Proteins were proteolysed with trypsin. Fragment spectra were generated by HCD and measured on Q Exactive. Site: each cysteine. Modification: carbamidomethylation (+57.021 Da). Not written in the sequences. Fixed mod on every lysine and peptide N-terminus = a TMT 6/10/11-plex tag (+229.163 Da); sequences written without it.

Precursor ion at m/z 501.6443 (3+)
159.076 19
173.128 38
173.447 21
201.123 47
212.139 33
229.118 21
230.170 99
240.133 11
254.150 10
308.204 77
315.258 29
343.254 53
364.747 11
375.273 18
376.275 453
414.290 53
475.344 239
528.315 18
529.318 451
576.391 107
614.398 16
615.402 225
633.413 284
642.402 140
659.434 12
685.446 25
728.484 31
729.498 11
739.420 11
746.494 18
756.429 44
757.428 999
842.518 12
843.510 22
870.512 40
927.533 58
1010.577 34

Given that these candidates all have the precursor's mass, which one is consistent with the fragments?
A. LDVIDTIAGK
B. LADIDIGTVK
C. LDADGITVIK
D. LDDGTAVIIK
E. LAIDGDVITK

Answer: B, LADIDIGTVK. Matched b and y fragment ions: 2 for A, 12 for B, 3 for C, 2 for D and 4 for E.

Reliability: high, 99%
Peak assignments: {"757.428": "b5", "376.275": "y1", "529.318": "b3", "633.413": "y4", "475.344": "y2", "615.402": "y4-H2O", "642.402": "b4", "576.391": "y3", "230.170": "cleaved tag", "308.204": "y4-H2O++", "927.533": "b7", "414.290": "b2", "343.254": "b1", "201.123": "int TV", "870.512": "b6", "173.128": "int TV-CO", "1010.577": "b8-H2O", "728.484": "y5-H2O", "315.258": "a1", "843.510": "y6-H2O", "229.118": "int DI", "159.076": "int GT", "746.494": "y5", "842.518": "a6", "739.420": "b5-H2O", "364.747": "y5-H2O++"}